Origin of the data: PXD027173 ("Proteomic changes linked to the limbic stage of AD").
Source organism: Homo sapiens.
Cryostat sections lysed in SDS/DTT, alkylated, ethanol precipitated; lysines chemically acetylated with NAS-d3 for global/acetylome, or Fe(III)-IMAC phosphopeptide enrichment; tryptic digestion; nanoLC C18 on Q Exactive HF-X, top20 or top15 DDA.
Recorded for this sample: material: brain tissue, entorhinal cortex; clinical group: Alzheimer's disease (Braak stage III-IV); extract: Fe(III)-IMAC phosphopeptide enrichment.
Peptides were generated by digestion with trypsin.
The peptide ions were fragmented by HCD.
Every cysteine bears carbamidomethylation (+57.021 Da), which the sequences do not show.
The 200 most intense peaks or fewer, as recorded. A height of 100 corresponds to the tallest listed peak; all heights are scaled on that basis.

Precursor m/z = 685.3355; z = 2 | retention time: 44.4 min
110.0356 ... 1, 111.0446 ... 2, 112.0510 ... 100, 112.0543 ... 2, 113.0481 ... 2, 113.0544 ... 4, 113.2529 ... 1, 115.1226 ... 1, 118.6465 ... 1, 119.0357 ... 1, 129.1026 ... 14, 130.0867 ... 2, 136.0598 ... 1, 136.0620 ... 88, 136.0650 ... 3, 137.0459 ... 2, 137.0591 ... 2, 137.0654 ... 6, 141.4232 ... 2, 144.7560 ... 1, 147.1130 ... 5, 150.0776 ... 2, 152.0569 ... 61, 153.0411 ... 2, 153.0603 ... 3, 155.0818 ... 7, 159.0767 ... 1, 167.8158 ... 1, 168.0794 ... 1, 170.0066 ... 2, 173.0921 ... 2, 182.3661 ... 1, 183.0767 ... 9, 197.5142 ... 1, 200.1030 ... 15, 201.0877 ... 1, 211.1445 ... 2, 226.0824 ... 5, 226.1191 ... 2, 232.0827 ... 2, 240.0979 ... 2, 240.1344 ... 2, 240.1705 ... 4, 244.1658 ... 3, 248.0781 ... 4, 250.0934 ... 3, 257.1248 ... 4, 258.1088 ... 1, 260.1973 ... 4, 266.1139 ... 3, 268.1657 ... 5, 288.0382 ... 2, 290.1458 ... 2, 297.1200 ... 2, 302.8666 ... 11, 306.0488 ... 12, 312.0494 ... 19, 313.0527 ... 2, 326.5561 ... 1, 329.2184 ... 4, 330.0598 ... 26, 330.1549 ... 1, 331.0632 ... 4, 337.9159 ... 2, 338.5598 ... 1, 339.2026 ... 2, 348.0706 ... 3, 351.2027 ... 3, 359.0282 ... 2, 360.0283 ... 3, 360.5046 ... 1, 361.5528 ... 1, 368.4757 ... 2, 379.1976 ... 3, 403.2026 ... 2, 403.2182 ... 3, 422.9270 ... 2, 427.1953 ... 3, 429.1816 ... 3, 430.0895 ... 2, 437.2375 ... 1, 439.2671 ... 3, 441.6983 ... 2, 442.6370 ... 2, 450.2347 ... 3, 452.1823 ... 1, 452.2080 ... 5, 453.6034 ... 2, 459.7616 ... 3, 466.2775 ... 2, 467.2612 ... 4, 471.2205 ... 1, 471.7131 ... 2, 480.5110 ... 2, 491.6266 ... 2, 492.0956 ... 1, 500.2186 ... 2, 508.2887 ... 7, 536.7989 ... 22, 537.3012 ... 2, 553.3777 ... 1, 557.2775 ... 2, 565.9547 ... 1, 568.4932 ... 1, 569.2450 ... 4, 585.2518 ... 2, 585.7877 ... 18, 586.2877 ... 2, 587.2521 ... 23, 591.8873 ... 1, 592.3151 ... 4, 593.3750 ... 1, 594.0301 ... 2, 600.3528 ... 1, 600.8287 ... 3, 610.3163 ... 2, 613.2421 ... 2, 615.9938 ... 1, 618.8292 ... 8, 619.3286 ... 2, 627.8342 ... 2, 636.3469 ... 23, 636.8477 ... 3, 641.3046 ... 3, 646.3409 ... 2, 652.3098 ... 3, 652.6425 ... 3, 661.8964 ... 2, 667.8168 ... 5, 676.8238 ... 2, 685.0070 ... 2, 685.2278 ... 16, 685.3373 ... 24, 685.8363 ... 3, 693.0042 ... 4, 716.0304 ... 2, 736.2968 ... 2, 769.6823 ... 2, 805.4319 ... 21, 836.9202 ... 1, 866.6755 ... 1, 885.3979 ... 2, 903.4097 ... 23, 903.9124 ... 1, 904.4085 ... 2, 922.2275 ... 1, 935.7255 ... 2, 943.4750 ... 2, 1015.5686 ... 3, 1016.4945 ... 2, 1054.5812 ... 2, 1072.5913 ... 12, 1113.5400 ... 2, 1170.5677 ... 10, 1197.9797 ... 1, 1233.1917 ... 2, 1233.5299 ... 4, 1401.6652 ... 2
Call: AQGPLPNQHS(ph)LK 0.99
Elemental formula: C56H93N18O20P
Calculated monoisotopic mass: 1368.6551 Da
Error: +1.0 ppm
From protein: Angiomotin (AMOT, Q4VCS5)
Location: 220-231
Measured neutral mass: 1368.656 Da
Residues whose order the peaks leave open: A1-Q2, P6-H9
Assignments:
y1-H2O 129.1026
y1-NH3 130.0867
y1 147.1130
b2-NH3 183.0767
b2 200.1030
b3-NH3 240.0979
b3 257.1248
y2 260.1973
internal GPL 268.1657
y3-H3PO4 329.2184
y7-H3PO4(2+) 403.2182
y3 427.1953
a5 439.2671
b5-NH3 450.2347
y7(2+) 452.2080
y8-H3PO4(2+) 459.7616
y4-H3PO4 466.2775
b5 467.2612
y9-H3PO4(2+) 508.2887
y10-H3PO4(2+) 536.7989
y10-H3PO4(2+) 13C 537.3012
y9(2+) 557.2775
y10(2+) 585.7877
y10(2+) 13C 586.2877
y11-H3PO4(2+) 600.8287
precursor-H3PO4(2+) 636.3469
precursor-H3PO4(2+) 13C 636.8477
y11-NH3(2+) 641.3046
precursor-NH3(2+) 676.8238
precursor(2+) 685.3373
precursor(2+) 13C 685.8363
y7-H3PO4 805.4319
y7-H2O 885.3979
y7 903.4097
y7 13C 904.4085
b9 943.4750
y9-H3PO4 1015.5686
y8 1016.4945
y10-H3PO4 1072.5913
y9 1113.5400
y10 1170.5677